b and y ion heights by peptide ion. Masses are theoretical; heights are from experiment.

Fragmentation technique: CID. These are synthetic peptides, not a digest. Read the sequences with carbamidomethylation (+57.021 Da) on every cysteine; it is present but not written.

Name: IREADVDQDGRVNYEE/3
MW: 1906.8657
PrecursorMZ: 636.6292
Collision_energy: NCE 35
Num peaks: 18
277.10 3 y2
293.15 2 b5²⁺
400.20 1 b7²⁺
440.17 4 y3
464.23 4 b8²⁺
521.74 3 b9²⁺
554.21 3 y4
555.25 3 y9²⁺
628.30 2 b11²⁺
653.28 2 y5
677.84 15 b12²⁺
684.37 2 b6
734.86 25 b13²⁺
799.39 2 b7
816.39 47 b14²⁺
866.40 1 y7
880.91 100 b15²⁺
981.43 1 y8

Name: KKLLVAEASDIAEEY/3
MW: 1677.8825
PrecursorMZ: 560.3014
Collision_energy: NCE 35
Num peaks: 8
182.08 9 y1
311.12 3 y2
440.17 1 y3
511.20 1 y4
584.85 4 b11²⁺
620.37 8 b12²⁺
684.89 32 b13²⁺
749.41 100 b14²⁺

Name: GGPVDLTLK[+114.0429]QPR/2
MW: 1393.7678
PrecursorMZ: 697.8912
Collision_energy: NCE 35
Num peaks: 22
212.10 2 b3
272.17 40 y2
311.17 6 b4
400.23 76 y3
426.20 13 b5
428.75 2 y6²⁺
539.28 21 b6
542.81 4 y8²⁺
610.84 1 b11²⁺
640.33 14 b7
640.87 87 y10²⁺
642.37 100 y4
669.38 8 y11²⁺
753.41 25 b8
755.45 56 y5
856.50 85 y6
969.58 40 y7
995.55 69 b9
1084.61 44 y8
1123.61 49 b10
1183.68 3 y9
1220.66 2 b11

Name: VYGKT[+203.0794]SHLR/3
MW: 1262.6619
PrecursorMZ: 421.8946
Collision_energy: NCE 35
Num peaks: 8
144.61 5 y2²⁺
263.14 13 b2
288.20 1 y2
448.26 1 b4
488.74 1 b7²⁺
501.27 100 y7²⁺
512.29 1 y4
582.80 22 y8²⁺

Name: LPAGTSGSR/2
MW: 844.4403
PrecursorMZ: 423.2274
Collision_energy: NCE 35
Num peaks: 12
211.14 7 b2
282.18 3 b3
319.17 2 y3
339.20 2 b4
366.69 100 y8²⁺
406.20 7 y4
440.25 1 b5
507.25 4 y5
527.28 4 b6
564.27 13 y6
635.31 29 y7
732.36 6 y8

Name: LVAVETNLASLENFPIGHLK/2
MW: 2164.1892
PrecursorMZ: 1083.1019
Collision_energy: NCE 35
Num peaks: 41
383.27 5 b4
397.26 4 y3
454.28 16 y4
512.31 7 b5
567.36 7 y5
584.33 2 y10²⁺
613.36 5 b6
627.85 10 y11²⁺
663.36 4 y12²⁺
664.41 79 y6
719.91 4 y13²⁺
727.40 9 b7
776.93 6 y14²⁺
811.48 34 y7
827.45 11 y15²⁺
840.48 22 b8
891.97 15 y16²⁺
911.52 23 b9
925.53 51 y8
941.51 23 y17²⁺
953.51 9 b18²⁺
977.03 40 y18²⁺
998.55 14 b10
1010.05 10 b19²⁺
1026.56 14 y19²⁺
1054.57 85 y9
1111.64 6 b11
1167.65 43 y10
1240.68 10 b12
1254.68 100 y11
1325.72 93 y12
1354.72 8 b13
1438.81 26 y13
1501.79 28 b14
1552.85 17 y14
1598.84 2 b15
1653.90 21 y15
1711.93 3 b16
1768.95 2 b17
1782.94 13 y16
1906.01 5 b18

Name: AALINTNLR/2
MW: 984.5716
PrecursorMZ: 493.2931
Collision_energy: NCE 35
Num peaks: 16
175.12 6 y1
256.17 41 b3
288.20 7 y2
365.71 3 y6²⁺
369.25 33 b4
402.25 12 y3
422.26 88 y7²⁺
457.77 7 y8²⁺
483.29 11 b5
503.29 19 y4
584.34 4 b6
617.34 100 y5
698.38 4 b7
730.42 48 y6
811.47 4 b8
843.50 11 y7

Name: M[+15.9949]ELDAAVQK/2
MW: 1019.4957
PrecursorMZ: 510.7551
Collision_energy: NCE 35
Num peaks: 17
147.11 1 y1
258.66 25 y5²⁺
275.17 15 y2
277.09 41 b2
372.72 5 y7²⁺
374.24 17 y3
390.17 59 b3
445.28 23 y4
505.20 6 b4
516.31 14 y5
576.23 5 b5
631.34 98 y6
647.27 11 b6
744.43 100 y7
746.34 14 b7
873.47 7 y8
874.40 12 b8

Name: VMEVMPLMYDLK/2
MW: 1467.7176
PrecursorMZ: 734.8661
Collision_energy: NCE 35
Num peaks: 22
231.12 4 b2
360.16 17 b3
375.22 4 y3
440.24 4 y7²⁺
459.23 18 b4
505.76 1 y8²⁺
538.29 8 y4
590.27 37 b5
619.81 8 y10²⁺
669.33 7 y5
685.33 9 y11²⁺
687.32 2 b6
782.41 3 y6
800.40 4 b7
879.46 100 y7
931.45 5 b8
1010.50 47 y8
1094.51 5 b9
1109.57 21 y9
1209.54 2 b10
1238.62 27 y10
1322.62 3 b11

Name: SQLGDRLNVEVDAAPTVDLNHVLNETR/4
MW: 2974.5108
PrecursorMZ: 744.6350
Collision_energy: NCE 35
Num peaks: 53
216.10 3 b2
276.17 3 y2
329.18 3 b3
442.73 1 b8²⁺
491.76 2 y8²⁺
492.27 5 b9²⁺
501.23 2 b5
503.27 10 y13³⁺
519.25 3 y4
526.95 5 y14³⁺
548.30 10 y9²⁺
556.79 27 b10²⁺
605.81 4 y10²⁺
606.32 21 b11²⁺
621.99 3 y17³⁺
632.34 8 y5
655.35 8 y11²⁺
657.33 4 b6
663.84 10 b12²⁺
665.00 5 y18³⁺
698.03 11 y19³⁺
699.35 37 b13²⁺
705.87 5 y12²⁺
731.40 11 y6
734.87 38 b14²⁺
736.04 23 y20³⁺
754.40 61 y13²⁺
770.42 8 b7
773.74 3 y21³⁺
782.07 4 b22³⁺
783.40 3 b15²⁺
789.92 40 y14²⁺
819.76 5 b23³⁺
825.43 34 y15²⁺
857.78 2 b24³⁺
864.11 6 y23³⁺
868.46 6 y7
883.46 100 b17²⁺
884.46 53 b8
900.79 2 b25³⁺
920.81 85 y25³⁺
932.48 38 y17²⁺
934.47 3 b26³⁺
963.50 1 y26³⁺
982.51 5 y8
983.53 8 b9
997.00 23 y18²⁺
1046.54 3 y19²⁺
1095.59 4 y9
1103.56 1 y20²⁺
1112.57 6 b10
1211.64 2 b11
1468.74 2 b14

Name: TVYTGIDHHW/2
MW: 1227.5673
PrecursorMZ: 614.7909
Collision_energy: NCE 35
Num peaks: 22
201.12 7 b2
205.10 10 y1
342.16 7 y2
354.17 1 y5²⁺
364.19 5 b3
382.68 4 y6²⁺
433.20 5 y7²⁺
465.23 5 b4
479.21 12 y3
512.75 30 b9²⁺
514.73 100 y8²⁺
522.26 7 b5
564.27 6 y9²⁺
594.24 12 y4
635.34 2 b6
707.33 6 y5
750.37 2 b7
764.35 27 y6
865.40 25 y7
887.43 2 b8
1024.48 16 b9
1028.46 36 y8

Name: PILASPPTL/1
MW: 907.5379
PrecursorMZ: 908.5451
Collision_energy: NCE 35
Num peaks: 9
330.20 5 y3
395.27 1 b4
427.26 100 y4
482.30 5 b5
514.29 13 y5
579.35 5 b6
585.32 2 y6
698.41 3 y7
777.45 8 b8

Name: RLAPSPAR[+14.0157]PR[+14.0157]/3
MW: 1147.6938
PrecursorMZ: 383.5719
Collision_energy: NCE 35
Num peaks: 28
143.60 2 y2²⁺
171.12 2 b3²⁺
189.13 23 y1
219.64 19 b4²⁺
228.66 3 y3²⁺
263.16 5 b5²⁺
264.17 4 y4²⁺
270.19 5 b2
286.19 61 y2
311.69 4 b6²⁺
312.70 35 y5²⁺
341.23 69 b3
347.21 8 b7²⁺
356.22 40 y6²⁺
404.74 57 y7²⁺
432.26 18 b8²⁺
438.28 3 b4
440.26 93 y8²⁺
456.30 5 y3
480.79 30 b9²⁺
496.80 100 y9²⁺
525.31 74 b5
527.34 7 y4
622.37 2 b6
624.39 8 y5
693.40 12 b7
711.43 3 y6
808.48 8 y7

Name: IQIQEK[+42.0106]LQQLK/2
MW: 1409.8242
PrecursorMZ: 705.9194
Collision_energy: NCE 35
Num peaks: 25
242.15 32 b2
260.20 9 y2
355.23 15 b3
388.26 20 y3
448.27 2 b7²⁺
464.78 15 y7²⁺
483.29 9 b4
512.30 2 b8²⁺
516.31 40 y4
528.81 3 y8²⁺
576.32 12 b9²⁺
585.35 47 y9²⁺
612.34 18 b5
629.40 35 y5
632.87 8 b10²⁺
649.38 14 y10²⁺
782.44 21 b6
799.50 30 y6
895.52 34 b7
928.55 53 y7
1023.58 26 b8
1056.60 68 y8
1151.64 25 b9
1169.69 100 y9
1264.73 39 b10